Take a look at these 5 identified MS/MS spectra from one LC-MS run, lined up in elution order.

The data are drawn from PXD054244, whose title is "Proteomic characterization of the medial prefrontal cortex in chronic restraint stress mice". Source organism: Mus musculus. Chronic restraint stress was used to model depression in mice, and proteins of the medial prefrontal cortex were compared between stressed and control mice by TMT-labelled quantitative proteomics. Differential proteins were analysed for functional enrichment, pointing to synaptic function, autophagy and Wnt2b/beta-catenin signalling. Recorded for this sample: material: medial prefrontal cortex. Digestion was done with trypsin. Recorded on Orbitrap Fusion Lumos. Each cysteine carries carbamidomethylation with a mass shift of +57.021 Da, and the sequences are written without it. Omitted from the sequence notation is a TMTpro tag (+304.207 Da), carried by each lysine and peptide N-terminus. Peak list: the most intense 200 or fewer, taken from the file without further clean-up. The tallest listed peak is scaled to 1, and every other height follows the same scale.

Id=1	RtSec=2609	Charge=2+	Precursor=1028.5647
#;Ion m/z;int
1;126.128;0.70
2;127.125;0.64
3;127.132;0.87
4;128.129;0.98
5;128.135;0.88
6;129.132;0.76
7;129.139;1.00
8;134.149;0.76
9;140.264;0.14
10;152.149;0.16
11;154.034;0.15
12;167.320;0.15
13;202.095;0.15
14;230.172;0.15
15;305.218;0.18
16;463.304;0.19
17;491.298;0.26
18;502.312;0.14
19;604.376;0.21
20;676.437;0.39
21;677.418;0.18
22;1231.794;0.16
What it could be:
* WLQPDSYADPQK [fairly high]
Modifications: only the fixed ones | Intensity explained: 83% | Protein match: E3 ubiquitin-protein ligase MYCBP2 (Mycbp2, Q7TPH6) | Order taken from the database: Q3-D9, P10-K12
What each peak is:
  126.128 tag reporter
  127.125 tag reporter
  127.132 tag reporter
  128.129 tag reporter
  128.135 tag reporter
  129.132 tag reporter
  129.139 tag reporter
  134.149 tag reporter
  463.304 a1
  491.298 b1
  604.376 b2
  676.437 y3

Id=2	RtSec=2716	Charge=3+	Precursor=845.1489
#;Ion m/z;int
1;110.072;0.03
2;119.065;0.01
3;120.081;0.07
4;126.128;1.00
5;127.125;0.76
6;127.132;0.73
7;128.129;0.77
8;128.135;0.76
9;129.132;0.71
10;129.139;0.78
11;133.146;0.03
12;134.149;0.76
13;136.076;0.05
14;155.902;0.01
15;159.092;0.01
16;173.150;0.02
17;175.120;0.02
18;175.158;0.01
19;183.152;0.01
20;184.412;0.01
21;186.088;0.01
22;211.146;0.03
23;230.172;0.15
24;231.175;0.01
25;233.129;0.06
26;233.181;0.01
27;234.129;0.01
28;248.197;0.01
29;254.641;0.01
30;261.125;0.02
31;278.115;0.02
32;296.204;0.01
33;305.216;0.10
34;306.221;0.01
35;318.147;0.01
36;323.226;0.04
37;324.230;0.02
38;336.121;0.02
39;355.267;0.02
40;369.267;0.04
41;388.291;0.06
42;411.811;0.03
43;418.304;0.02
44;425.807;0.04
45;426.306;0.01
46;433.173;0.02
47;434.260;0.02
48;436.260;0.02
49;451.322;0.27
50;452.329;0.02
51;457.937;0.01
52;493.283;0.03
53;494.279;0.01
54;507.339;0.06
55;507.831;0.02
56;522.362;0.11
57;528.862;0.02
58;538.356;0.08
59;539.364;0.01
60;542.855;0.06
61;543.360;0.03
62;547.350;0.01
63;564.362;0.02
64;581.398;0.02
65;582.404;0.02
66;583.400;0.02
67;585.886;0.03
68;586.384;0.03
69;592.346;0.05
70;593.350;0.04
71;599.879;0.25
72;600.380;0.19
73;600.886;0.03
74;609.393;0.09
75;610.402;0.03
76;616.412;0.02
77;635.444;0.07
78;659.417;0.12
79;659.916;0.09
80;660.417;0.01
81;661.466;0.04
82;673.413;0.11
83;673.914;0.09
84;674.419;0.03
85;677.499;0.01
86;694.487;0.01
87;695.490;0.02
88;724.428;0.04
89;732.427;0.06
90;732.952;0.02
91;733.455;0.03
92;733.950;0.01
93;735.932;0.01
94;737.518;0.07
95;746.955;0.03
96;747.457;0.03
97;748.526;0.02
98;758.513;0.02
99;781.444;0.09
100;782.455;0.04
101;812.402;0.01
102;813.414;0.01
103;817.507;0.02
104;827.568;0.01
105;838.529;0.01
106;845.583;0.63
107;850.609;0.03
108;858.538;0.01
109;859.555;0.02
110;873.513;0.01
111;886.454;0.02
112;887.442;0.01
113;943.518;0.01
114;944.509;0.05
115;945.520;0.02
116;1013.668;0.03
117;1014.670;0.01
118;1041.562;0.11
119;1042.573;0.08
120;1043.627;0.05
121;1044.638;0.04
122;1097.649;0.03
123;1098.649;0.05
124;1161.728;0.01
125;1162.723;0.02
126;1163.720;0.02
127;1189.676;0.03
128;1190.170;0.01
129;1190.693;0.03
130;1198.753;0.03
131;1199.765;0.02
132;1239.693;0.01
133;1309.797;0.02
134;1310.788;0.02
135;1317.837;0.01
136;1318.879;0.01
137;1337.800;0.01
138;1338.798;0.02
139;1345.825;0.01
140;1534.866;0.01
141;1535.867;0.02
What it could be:
* KIYANFFPYGDASK [high]
Modifications: only the fixed ones | Intensity explained: 75% | Order taken from the database: none
What each peak is:
  120.081 imm(F)
  126.128 tag reporter
  127.125 tag reporter
  127.132 tag reporter
  128.129 tag reporter
  128.135 tag reporter
  129.132 tag reporter
  129.139 tag reporter
  133.146 tag reporter
  134.149 tag reporter
  136.076 imm(Y)
  186.088 int AN
  233.129 int PY-CO
  261.125 int PY
  305.216 whole tag
  306.221 whole tag 13C
  318.147 int PYG
  336.121 int YGD
  369.267 b1²⁺
  425.807 b2²⁺
  426.306 b2²⁺ 13C
  433.173 int PYGD
  451.322 y1
  452.329 y1 13C
  507.339 b3²⁺
  538.356 y2
  539.364 y2 13C
  542.855 b4²⁺
  543.360 b4²⁺ 13C
  599.879 b5²⁺
  600.380 b5²⁺ 13C
  600.886 b5²⁺ 13C2
  609.393 y3
  610.402 y3 13C
  673.413 b6²⁺
  673.914 b6²⁺ 13C
  674.419 b6²⁺ 13C2
  724.428 y4
  737.518 b1
  746.955 b7²⁺
  747.457 b7²⁺ 13C
  781.444 y5
  850.609 b2
  944.509 y6
  945.520 y6 13C
  1013.668 b3
  1014.670 b3 13C
  1041.562 y7
  1042.573 y7 13C
  1198.753 b5
  1199.765 b5 13C
  1345.825 b6

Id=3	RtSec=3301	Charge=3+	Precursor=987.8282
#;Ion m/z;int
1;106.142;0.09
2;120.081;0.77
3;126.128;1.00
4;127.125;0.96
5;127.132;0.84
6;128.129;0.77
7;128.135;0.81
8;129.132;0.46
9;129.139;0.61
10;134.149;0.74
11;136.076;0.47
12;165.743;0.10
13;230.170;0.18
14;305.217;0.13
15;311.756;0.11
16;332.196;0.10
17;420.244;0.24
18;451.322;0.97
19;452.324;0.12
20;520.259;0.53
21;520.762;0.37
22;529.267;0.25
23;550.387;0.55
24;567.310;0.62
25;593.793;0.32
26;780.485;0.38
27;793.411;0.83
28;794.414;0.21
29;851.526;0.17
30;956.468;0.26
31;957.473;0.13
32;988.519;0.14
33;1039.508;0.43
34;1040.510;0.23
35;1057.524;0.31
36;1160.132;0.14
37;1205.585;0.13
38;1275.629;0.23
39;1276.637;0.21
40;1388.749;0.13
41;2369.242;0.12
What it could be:
* DFPEYTFAIADEEDYATEVK [high]
Modifications: only the fixed ones | Intensity explained: 84% | Protein match: Protein disulfide-isomerase A4 (Pdia4, P08003) | Order taken from the database: P3-E4, F7-A8, I9-Y15, T17-E18
What each peak is:
  120.081 imm(F)
  126.128 tag reporter
  127.125 tag reporter
  127.132 tag reporter
  128.129 tag reporter
  128.135 tag reporter
  129.132 tag reporter
  129.139 tag reporter
  134.149 tag reporter
  136.076 imm(Y)
  305.217 whole tag
  332.196 int FAI
  420.244 b1
  451.322 y1
  452.324 y1 13C
  550.387 y2
  567.310 b2
  780.485 y4
  793.411 b4
  794.414 b4 13C
  851.526 y5
  956.468 b5
  957.473 b5 13C
  1039.508 b6-H2O
  1040.510 b6-H2O 13C
  1057.524 b6
  1275.629 b8
  1276.637 b8 13C

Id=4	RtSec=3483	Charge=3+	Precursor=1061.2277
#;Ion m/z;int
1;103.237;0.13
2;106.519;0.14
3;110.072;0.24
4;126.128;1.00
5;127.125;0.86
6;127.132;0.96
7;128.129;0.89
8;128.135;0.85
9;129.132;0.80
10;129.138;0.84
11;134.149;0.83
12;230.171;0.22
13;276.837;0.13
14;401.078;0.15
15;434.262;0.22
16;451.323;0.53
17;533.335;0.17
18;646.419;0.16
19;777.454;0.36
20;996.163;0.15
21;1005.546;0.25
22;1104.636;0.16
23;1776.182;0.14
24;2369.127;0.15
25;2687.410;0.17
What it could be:
* EVLMVEVENVAHEDFQVTEEVK [fairly high]
Modifications: only the fixed ones | Intensity explained: 87% | Protein match: Lon protease homolog, mitochondrial (Lonp1, Q8CGK3) | Order taken from the database: V5-E6, E8-V21
What each peak is:
  110.072 imm(H)
  126.128 tag reporter
  127.125 tag reporter
  127.132 tag reporter
  128.129 tag reporter
  128.135 tag reporter
  129.132 tag reporter
  129.138 tag reporter
  134.149 tag reporter
  434.262 b1
  451.323 y1
  533.335 b2
  646.419 b3
  777.454 b4
  1005.546 b6
  1104.636 b7

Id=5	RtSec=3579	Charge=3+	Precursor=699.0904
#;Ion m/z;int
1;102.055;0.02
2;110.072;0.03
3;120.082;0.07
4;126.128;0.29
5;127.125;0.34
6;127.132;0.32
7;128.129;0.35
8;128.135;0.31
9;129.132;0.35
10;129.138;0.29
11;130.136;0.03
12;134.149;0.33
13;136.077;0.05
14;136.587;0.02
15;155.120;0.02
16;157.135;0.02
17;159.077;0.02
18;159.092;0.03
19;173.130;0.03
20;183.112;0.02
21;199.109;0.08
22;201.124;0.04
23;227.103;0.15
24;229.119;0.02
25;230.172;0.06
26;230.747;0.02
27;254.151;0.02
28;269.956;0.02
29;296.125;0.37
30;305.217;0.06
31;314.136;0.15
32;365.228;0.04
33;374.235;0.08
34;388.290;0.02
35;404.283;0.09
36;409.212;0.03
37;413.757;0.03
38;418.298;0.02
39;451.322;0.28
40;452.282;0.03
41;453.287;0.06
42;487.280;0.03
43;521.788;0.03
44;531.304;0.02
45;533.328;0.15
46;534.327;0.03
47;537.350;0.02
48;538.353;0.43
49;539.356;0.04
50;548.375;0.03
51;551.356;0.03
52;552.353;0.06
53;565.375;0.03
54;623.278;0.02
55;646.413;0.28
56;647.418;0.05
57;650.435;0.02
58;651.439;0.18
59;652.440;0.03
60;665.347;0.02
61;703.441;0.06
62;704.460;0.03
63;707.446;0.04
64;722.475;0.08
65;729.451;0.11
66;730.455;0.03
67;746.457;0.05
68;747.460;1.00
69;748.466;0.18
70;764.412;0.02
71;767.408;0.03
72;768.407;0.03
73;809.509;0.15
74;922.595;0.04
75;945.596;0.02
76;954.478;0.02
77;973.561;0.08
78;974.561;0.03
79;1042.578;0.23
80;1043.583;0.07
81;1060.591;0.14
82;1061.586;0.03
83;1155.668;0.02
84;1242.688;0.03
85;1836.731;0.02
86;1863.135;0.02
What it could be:
* VEITPESILSALSK [high]
Modifications: only the fixed ones | Intensity explained: 85% | Protein match: Regulation of nuclear pre-mRNA domain-containing protein 2 (Rprd2, Q6NXI6) | Order taken from the database: P5-E6
What each peak is:
  102.055 imm(E)
  126.128 tag reporter
  127.125 tag reporter
  127.132 tag reporter
  128.129 tag reporter
  128.135 tag reporter
  129.132 tag reporter
  129.138 tag reporter
  130.136 tag reporter
  134.149 tag reporter
  159.077 int SA
  173.130 int SI-CO
  183.112 int SI-H2O
  199.109 int TP
  201.124 int SI
  227.103 int PE
  296.125 int PES-H2O
  305.217 whole tag
  314.136 int PES
  404.283 b1
  451.322 y1
  453.287 y6-NH3²⁺
  533.328 b2
  534.327 b2 13C
  538.353 y2
  539.356 y2 13C
  646.413 b3
  647.418 b3 13C
  651.439 y3
  652.440 y3 13C
  704.460 y4-H2O
  722.475 y4
  729.451 b4-H2O
  730.455 b4-H2O 13C
  747.460 b4
  748.466 b4 13C
  809.509 y5
  922.595 y6
  973.561 b6
  974.561 b6 13C
  1042.578 b7-H2O
  1043.583 b7-H2O 13C
  1060.591 b7
  1061.586 b7 13C
  1155.668 b8-H2O